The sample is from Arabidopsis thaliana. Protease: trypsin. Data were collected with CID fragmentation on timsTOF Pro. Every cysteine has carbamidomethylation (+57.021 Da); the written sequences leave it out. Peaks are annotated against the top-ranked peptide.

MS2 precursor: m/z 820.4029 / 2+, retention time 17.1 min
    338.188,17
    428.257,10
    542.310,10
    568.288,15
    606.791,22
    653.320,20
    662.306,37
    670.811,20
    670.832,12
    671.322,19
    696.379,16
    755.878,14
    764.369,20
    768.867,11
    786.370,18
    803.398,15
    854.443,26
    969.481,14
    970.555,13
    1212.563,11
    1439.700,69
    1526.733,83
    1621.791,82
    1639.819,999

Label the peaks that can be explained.
338.188 (y2), 568.288 (y4), 696.379 (y5), 854.443 (y7), 969.481 (y8), 1212.563 (y10), 606.791 (y10++), 670.811 (y11++), 1439.700 (y12), 1526.733 (y13), 428.257 (b4), 542.310 (b5), 786.370 (b7), 662.306 (y11-NH3++), 1639.819 (parent)

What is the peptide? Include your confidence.
#1 ISVQNEDGTKTEYR (confident)

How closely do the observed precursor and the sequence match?
Calc. m/z 820.3997, error +3.9 ppm.

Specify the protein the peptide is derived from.
rRNA 2'-O-methyltransferase fibrillarin 2 (FIB2, Q94AH9), residues 117 to 130 (not unique: other genes encoding it, 1).

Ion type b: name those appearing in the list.
b4, b5 and b7.

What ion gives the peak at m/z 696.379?
m/z 696.379, ion y5, the last 5 residues (KTEYR), charge 1+.